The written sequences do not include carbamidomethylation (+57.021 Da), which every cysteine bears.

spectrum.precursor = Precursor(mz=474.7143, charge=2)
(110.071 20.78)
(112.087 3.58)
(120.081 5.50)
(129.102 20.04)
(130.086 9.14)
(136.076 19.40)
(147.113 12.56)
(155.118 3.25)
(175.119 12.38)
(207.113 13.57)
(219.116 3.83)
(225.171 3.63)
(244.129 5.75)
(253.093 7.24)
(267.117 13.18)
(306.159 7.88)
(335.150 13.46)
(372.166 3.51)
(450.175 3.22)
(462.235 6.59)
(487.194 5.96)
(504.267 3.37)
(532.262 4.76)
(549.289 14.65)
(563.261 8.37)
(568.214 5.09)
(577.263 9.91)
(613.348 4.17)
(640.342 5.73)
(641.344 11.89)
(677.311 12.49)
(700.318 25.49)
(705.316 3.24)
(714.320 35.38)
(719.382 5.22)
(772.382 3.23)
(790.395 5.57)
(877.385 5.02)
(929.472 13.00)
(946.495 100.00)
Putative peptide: DWANWEK
P(correct): 70%
Precursor neutral mass: 947.414 Da
Peak identities: 147.113 [y1], 462.235 [y3], 487.194 [b4], 129.102 [y1-18], 130.086 [y1-17]

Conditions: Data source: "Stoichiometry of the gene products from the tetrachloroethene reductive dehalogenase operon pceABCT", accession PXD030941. The protein sample was treated with trypsin for digestion. Analysis was carried out on Orbitrap Exploris 480.